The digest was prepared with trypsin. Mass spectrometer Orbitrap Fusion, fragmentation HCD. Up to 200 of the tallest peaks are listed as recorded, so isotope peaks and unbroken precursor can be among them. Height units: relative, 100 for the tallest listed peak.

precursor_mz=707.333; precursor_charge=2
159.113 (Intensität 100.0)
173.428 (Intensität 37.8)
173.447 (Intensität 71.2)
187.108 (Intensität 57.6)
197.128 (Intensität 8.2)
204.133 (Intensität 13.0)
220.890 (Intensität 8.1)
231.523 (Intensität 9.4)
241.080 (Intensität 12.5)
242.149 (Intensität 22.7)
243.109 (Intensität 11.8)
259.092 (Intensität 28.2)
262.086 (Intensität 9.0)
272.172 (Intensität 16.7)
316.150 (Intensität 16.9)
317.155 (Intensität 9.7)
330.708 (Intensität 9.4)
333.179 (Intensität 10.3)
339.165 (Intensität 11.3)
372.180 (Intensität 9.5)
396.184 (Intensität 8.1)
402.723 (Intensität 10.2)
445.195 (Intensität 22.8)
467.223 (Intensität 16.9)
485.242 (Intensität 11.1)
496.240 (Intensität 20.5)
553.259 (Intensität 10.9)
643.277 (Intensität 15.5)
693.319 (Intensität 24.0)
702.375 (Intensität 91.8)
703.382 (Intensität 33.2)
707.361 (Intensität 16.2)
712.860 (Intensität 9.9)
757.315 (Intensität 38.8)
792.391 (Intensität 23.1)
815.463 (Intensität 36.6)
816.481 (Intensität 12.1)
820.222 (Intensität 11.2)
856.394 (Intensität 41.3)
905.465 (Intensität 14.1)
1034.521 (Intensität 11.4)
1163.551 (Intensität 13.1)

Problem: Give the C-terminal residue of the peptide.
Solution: K (lysine).

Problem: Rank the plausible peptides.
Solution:
1. SVEEIVNM(+15.99)YEGK 0.99

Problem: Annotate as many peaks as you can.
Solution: y2 (204.133) | y3 (333.179) | y4 (496.240) | y5 (643.277) | y6 (757.315) | y7 (856.394) | y8^2 (485.242) | b2 (187.108) | b3 (316.150) | b4 (445.195) | y6-CH4SO (693.319) | y7-CH4SO (792.391) | y9-CH4SO (1034.521) | a2 (159.113) | internal EEI (372.180)

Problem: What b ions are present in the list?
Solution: b2, b3 and b4.

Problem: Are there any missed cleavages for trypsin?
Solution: None present.

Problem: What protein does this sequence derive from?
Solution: Tryptophan--tRNA ligase (trpS, Q182U4), residues 255 to 266.

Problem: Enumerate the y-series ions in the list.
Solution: y2, y3, y4, y5, y6, y7 and y8.